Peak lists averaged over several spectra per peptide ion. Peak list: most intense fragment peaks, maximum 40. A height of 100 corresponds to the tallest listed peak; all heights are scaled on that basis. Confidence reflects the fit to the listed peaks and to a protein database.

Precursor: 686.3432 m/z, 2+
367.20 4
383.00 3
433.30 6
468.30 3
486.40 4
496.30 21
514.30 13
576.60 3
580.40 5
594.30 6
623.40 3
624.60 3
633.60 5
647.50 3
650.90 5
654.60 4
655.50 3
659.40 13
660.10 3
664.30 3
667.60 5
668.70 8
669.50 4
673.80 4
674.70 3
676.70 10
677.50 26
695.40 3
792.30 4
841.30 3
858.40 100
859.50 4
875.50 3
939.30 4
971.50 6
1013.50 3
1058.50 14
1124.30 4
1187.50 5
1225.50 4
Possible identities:
  ALESIYDFNATK (prob. 99%)
Mods: none
Calculated mass: 1370.6718 Da
Bond coverage: 9 of 11
Species: Schizosaccharomyces pombe
Order not fixed by the main ion series: N9-T11
Identified fragments: 433.30 [y4] | 580.40 [y5] | 695.40 [y6] | 858.40 [y7] | 971.50 [y8] | 1058.50 [y9] | 1187.50 [y10] | 594.30 [y10^2] | 650.90 [y11^2] | 514.30 [b5] | 792.30 [b7] | 939.30 [b8] | 1225.50 [b11] | 841.30 [y7-17] | 496.30 [b5-18] | 659.40 [b6-18] | 859.50 [y7 M+1]

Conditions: This one is from Schizosaccharomyces pombe. Fragmentation: CID. Fragment tolerance: 0.5 m/z.